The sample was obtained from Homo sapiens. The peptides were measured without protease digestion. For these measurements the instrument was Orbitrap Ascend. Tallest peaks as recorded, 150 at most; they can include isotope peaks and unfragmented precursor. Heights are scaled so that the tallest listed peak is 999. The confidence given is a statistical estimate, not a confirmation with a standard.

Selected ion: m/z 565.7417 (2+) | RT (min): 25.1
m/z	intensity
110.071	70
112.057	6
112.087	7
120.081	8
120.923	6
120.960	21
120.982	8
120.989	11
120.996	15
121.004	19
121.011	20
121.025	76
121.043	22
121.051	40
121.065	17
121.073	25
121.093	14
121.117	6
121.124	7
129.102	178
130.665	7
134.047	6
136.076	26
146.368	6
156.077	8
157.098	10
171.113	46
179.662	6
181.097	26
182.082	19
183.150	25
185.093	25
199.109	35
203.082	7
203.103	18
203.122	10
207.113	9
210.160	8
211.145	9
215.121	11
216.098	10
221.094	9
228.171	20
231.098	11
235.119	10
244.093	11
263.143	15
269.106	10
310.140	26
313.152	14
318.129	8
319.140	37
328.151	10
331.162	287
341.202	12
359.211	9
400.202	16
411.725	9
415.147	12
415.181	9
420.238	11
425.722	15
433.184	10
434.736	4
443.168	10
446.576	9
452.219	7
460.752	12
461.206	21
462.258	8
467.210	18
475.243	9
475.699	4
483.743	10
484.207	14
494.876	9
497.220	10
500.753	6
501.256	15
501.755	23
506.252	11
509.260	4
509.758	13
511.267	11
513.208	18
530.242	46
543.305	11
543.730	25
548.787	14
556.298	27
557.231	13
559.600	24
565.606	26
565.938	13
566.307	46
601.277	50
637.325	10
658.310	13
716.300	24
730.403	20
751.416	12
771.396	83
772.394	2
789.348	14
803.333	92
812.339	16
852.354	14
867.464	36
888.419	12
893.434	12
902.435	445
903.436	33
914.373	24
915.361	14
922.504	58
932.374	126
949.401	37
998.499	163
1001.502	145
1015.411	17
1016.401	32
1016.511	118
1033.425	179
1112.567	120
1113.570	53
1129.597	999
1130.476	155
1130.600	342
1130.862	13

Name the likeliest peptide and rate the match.
PTESDAPNHY
Assignment confidence: 0.99
Lower-ranked matches: none in contention

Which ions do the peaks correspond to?
182.082 y1, 319.140 y2, 433.184 y3, 530.242 y4, 601.277 y5, 716.300 y6, 803.333 y7, 932.374 y8, 1033.425 y9, 199.109 b2, 328.151 b3, 415.181 b4, 812.339 b8, 949.401 b9, 513.208 y4-17, 914.373 y8-18, 1015.411 y9-18, 1016.401 y9-17, 181.097 b2-18, 310.140 b3-18, 171.113 a2, 557.231 precursor-17^2+, 1130.476 precursor, 318.129 int(TES), 110.071 imm. H, 136.076 imm. Y
Apparently also in the isolation window: KVMSQRHMI, charge 2, m/z 565.30; its peaks: 228.171 b2, 263.143 y2, 359.211 b3, 400.202 y3, 730.403 b6, 771.396 y6, 867.464 b7, 902.435 y7, 998.499 b8, 1001.502 y8